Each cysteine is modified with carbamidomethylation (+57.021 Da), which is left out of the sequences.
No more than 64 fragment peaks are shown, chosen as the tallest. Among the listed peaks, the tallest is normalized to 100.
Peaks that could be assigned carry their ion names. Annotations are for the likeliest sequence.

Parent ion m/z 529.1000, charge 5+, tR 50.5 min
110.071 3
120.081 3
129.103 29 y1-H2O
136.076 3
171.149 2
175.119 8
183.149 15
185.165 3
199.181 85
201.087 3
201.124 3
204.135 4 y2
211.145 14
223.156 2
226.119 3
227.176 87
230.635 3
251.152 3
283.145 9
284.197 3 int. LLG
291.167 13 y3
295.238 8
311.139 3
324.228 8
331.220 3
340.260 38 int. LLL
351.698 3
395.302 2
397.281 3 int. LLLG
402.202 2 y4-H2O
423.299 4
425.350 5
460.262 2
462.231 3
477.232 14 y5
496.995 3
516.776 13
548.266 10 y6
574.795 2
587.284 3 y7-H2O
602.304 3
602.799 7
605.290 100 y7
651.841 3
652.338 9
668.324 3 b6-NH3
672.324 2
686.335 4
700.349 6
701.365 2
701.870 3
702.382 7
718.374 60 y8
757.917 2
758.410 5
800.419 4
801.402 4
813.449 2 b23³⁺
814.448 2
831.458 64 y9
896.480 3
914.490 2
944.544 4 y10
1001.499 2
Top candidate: KLQEDADKEAKTVKLLLLGAGESGK
Probability: 0.90
Theoretical neutral mass: 2640.4698 Da; Matched intensity: 48%; Backbone bonds with an ion: 8 of 24; Protein's organism: Homo sapiens; Measured neutral mass: 2640.464 Da; Stretches of unproven order: K1-L15, G21-E22, G24-K25

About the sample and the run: The sample was sourced from Homo sapiens. Digest: trypsin. The spectra were recorded with HCD fragmentation.